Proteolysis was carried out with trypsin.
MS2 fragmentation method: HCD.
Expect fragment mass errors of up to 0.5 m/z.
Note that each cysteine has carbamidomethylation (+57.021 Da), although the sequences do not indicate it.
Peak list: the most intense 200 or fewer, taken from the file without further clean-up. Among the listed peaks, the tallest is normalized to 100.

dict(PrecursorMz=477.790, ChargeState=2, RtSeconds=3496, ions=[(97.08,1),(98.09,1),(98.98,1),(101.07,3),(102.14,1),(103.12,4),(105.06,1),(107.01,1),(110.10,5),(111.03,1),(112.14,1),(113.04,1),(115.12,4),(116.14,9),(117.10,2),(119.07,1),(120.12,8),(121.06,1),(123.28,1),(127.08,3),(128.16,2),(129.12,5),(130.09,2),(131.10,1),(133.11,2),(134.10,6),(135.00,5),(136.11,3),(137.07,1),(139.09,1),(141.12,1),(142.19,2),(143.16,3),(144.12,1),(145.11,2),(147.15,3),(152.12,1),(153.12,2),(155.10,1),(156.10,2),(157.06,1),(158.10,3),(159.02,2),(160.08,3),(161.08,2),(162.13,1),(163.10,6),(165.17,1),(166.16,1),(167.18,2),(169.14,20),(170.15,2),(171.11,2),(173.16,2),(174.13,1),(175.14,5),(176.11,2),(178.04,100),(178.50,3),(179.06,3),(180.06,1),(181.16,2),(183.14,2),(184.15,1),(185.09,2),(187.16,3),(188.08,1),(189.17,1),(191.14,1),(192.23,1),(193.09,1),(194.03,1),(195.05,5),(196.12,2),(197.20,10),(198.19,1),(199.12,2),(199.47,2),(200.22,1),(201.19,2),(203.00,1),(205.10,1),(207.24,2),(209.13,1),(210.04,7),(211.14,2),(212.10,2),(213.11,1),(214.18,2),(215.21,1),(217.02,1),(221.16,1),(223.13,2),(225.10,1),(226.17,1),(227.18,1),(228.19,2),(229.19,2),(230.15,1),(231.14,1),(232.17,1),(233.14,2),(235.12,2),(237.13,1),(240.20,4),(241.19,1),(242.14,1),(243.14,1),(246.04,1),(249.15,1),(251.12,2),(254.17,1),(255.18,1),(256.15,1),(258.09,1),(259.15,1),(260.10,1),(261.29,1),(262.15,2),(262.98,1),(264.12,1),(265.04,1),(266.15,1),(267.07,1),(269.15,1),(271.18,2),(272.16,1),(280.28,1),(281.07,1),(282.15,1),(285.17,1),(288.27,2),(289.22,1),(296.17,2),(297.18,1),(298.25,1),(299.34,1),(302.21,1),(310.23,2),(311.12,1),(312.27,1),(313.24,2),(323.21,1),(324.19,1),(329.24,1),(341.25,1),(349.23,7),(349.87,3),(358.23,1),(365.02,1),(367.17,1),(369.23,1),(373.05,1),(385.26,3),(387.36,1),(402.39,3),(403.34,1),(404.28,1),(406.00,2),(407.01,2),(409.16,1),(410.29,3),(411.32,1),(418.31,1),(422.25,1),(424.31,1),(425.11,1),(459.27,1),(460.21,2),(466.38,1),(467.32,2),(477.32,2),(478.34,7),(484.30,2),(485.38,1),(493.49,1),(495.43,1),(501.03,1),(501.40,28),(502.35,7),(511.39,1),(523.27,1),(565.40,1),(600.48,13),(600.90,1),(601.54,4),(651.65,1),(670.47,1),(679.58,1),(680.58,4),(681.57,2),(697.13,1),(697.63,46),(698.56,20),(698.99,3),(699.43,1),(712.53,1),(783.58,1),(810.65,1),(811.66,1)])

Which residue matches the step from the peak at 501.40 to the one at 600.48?
Subtraction gives 99.08, which matches the residue mass of valine (V) (99.07).

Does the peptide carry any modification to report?
None to report.

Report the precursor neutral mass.
By the relation M = (m/z − 1.00728) × 2, M is 953.565 Da.

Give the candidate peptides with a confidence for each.
GSLPVVNLR (prob. 0.99)

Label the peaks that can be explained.
127.08 is b2-H2O+; 175.14 is y1+; 240.20 is b3-H2O+; 385.26 is y3-NH3+; 402.39 is y3+; 403.34 is y3+ 13C; 501.40 is y4+; 502.35 is y4+ 13C; 600.48 is y5+; 680.58 is y6-NH3+; 681.57 is y6-NH3+ 13C; 697.63 is y6+; 698.56 is y6+ 13C

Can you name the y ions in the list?
y1, y3, y4, y5 and y6.

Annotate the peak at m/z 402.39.
m/z 402.39 represents y3+, namely the last 3 residues (NLR), charge 1+.

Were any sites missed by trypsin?
No site was missed.